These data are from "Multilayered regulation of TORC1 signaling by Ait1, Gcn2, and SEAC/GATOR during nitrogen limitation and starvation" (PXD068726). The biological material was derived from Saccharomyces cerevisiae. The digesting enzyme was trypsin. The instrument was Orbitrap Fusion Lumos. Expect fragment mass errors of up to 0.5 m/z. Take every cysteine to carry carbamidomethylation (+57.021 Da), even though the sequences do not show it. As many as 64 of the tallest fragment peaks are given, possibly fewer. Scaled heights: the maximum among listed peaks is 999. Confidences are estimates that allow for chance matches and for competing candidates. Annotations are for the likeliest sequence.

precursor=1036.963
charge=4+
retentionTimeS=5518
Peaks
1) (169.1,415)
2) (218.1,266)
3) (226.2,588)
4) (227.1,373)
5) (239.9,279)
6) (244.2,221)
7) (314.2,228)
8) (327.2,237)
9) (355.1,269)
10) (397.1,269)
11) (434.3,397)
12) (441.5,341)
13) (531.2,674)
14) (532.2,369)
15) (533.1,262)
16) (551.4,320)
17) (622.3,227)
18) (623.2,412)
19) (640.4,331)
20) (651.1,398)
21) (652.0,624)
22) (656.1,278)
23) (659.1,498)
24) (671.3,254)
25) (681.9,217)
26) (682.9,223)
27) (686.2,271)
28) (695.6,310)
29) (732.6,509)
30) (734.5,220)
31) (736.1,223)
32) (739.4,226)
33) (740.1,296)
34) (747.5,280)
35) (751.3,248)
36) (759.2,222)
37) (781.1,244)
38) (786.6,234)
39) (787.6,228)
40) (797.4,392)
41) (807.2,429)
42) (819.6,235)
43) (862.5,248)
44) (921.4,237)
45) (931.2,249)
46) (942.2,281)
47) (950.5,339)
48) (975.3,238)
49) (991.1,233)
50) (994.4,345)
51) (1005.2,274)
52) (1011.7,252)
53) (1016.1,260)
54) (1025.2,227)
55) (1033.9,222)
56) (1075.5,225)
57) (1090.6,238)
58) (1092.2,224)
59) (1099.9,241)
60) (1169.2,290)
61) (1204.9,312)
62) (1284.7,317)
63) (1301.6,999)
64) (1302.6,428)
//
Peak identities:
218.1 y2
434.3 y4
531.2 y5
732.6 y7
975.3 y9
1090.6 y10
1204.9 y11
1301.6 y12
950.5 y26+++
244.2 b2
640.4 b6
226.2 b2-H2O
551.4 b5-H2O
622.3 b6-H2O
1302.6 y12 isotope
Best match: ENEPVAEVADENKM(+15.99)PEDTTDVEQVASPNDNESNPSEAK [90%]
Mods: oxidation on M14; Protein's organism: Saccharomyces cerevisiae; Observed mass: 4143.823 Da